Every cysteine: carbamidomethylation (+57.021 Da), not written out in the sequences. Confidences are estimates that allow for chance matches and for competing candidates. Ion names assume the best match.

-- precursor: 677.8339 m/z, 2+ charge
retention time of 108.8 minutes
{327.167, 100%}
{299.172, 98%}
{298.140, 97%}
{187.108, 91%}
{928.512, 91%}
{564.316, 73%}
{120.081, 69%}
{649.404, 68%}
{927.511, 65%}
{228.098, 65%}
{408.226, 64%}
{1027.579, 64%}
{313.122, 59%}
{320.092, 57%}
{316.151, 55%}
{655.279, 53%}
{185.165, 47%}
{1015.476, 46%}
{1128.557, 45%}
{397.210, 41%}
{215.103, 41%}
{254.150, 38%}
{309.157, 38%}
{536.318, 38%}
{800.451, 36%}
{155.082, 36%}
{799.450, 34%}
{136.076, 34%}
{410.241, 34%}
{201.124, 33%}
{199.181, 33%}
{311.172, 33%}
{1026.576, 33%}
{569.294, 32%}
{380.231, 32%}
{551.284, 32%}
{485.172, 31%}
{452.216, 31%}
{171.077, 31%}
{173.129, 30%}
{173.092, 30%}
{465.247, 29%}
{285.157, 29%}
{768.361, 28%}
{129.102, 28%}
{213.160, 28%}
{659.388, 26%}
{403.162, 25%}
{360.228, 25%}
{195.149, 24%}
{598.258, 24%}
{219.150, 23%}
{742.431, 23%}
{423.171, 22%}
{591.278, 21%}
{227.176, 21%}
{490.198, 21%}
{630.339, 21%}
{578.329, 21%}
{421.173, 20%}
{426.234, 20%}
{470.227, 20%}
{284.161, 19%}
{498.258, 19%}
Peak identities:
* 313.122 = y(2)+ +M[Oxidation]F
* 485.172 = y(4)+ +GD
* 598.258 = y(5)+ +I
* 655.279 = y(6)+ +G
* 768.361 = y(7)+ +I
* 215.103 = b(2)+ +DV
* 316.151 = b(3)+ +T
* 927.511 = b(10)+
* 421.173 = y(4)-CH4SO+
* 591.278 = y(6)-CH4SO+
* 298.140 = b(3)-H2O+
* 397.210 = b(4)-H2O+
* 498.258 = b(5)-H2O+
* 569.294 = b(6)-H2O+
* 187.108 = a(2)+
* 320.092 = internal-GDM[Oxidation]
* 120.081 = imm. F
Leading candidate: DVTVTAIGIGDM[Oxidation]F
Reliability: high
Modifications: oxidation on M12 | Formula: C59H95N13O21S | Precursor error: +3.4 ppm | Source protein: Collagen alpha-2(VI) chain (COL6A2, P12110) | Position in protein: 751-763 | Observed mass: 1353.653 Da | Peptide ends: one end was not made by the enzyme | Order not fixed by the main ion series: D1-V2, V4-A6, M12-F13

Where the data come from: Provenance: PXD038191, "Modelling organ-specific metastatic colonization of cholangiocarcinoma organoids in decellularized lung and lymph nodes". The biological material was derived from Homo sapiens. Decellularized scaffolds homogenized, reduced, alkylated, PNGase F and trypsin digested, C18 stage-tip desalted; nanoLC 90 min gradient, Orbitrap Fusion Lumos, HCD data-dependent acquisition, label-free. The sample: material: decellularized lung tissue. Enzyme used for proteolysis: trypsin. The fragmentation method was HCD, and the measurements were made on Orbitrap Fusion Lumos.